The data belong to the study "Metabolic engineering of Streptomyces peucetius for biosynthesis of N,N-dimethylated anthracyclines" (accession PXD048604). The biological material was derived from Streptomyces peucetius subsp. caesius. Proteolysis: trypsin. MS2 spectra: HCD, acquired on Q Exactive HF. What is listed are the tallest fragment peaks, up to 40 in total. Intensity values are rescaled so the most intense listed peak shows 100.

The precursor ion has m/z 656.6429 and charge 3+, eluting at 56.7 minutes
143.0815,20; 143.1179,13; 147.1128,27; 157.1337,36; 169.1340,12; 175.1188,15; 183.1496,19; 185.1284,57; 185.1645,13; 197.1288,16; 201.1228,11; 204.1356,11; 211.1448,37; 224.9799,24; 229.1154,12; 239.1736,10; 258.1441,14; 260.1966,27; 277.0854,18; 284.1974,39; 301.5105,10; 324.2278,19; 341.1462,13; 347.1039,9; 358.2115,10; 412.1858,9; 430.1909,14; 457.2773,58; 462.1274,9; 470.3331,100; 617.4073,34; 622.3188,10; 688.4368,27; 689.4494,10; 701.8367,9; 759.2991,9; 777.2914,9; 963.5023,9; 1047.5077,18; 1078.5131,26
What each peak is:
ion	m/z
y1	147.1128
y2	260.1966
y4	470.3331
y5	617.4073
y6	688.4368
y8	963.5023
y9	1078.5131
b2	143.0815
b5	430.1909
b5-H2O	412.1858
b8-H2O	759.2991
int. PLL	324.2278
int. DC[+57.0215]A	347.1039
int. FPL	358.2115
int. DDC[+57.0215]A	462.1274
Proposed sequence: AAEGTAM[+15.9949]ELDDC[+57.0215]AFPLLK [99%]
Elemental formula: C84H134N20O30S2
Intensity explained: 41%
Backbone bonds with an ion: 9 of 17
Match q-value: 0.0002
Organism: Streptomyces peucetius
Order taken from the database: E3-T5, A6-L9, D11-C12, P15-L16